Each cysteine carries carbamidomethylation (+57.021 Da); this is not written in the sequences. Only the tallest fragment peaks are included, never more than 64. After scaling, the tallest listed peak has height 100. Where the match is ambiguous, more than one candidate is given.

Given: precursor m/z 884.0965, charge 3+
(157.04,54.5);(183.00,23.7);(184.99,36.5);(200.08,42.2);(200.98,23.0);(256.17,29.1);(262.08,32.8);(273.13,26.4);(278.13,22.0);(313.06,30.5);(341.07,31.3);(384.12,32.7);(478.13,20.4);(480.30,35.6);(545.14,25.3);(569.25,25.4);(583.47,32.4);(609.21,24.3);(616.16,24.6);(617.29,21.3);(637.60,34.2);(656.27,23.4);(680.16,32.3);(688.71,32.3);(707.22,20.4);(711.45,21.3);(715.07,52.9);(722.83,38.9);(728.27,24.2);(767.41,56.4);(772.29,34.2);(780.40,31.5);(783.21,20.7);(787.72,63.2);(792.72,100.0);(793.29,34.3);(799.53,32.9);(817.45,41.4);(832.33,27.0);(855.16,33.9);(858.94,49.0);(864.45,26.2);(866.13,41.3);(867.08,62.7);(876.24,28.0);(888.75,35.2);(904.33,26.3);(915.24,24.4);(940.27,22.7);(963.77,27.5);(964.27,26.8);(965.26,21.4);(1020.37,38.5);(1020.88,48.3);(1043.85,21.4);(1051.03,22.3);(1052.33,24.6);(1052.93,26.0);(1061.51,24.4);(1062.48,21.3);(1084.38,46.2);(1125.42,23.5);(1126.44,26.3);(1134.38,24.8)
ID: AIAQVGAISAGNDEEVGKM[+15.9949]IAEAM[+15.9949]DK
Estimated probability: 99%
Could also be: none
Modified residues: oxidation on M19 and oxidation on M24
Matched intensity: 27%
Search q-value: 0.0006
Taxon: Trichodesmium erythraeum
Order not fixed by the main ion series: A1-I2, G6-A7, S9-N12, D13-V16, G17-K18, A23-M24, D25-K26
Fragment annotation:
262.08: y2 +DK
480.30: y4 +AM[+15.9949]
609.21: y5 +E
680.16: y6 +A
793.29: y7 +I
940.27: y8 +M[+15.9949]
1125.42: y10 +GK
799.53: y14^2+
963.77: y18^2+
1020.88: y19^2+ +I
1084.38: y21^2+ +GA
1134.38: y22^2+ +V
184.99: b2 +AI
256.17: b3 +A
384.12: b4 +Q
864.45: b10-H2O
157.04: a2

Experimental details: The sample was sourced from Trichodesmium erythraeum IMS101. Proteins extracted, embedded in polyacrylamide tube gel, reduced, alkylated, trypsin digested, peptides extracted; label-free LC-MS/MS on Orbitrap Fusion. The sample: strain: IMS101. enzyme=trypsin. Instrument for these spectra: Orbitrap Fusion. Fragment m/z values are accurate only to about 0.5.